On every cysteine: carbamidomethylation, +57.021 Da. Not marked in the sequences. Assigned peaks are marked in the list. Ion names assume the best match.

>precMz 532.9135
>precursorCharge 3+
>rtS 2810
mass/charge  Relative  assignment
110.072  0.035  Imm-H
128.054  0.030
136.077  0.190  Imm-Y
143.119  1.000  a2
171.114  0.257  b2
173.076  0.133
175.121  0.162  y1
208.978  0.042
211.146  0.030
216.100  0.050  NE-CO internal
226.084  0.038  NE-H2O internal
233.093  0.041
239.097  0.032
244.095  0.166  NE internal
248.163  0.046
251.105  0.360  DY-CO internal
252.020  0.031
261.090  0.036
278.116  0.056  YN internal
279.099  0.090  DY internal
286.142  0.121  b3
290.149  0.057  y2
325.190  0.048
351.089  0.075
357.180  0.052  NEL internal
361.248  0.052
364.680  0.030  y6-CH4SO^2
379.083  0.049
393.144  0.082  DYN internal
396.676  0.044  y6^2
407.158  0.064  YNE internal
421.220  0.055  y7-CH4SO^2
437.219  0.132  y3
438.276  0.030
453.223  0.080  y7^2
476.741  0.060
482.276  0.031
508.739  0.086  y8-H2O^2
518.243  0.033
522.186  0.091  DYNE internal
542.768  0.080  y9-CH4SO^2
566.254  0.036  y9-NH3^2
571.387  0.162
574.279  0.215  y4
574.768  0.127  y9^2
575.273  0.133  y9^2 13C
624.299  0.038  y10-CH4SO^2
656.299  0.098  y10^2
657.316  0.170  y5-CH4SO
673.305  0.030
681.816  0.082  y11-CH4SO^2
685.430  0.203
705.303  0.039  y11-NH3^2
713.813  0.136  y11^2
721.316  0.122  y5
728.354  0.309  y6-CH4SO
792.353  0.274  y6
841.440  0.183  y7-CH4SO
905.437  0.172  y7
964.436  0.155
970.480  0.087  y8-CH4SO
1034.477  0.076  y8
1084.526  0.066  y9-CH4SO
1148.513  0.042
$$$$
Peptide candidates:
- GLDYNELAM(+15.99)HFDR, probability 99%
Elemental formula: C69H101N19O23S | Precursor mass error: +9.3 ppm | Share of listed intensity explained: 80% | Cleavages seen: 11 of 12 | From protein: TBC1 domain family member 25 (TBC1D25, Q3MII6) | Residues: 637-649 | Organism: Homo sapiens

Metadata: This one is from Homo sapiens. Fragmentation method: HCD.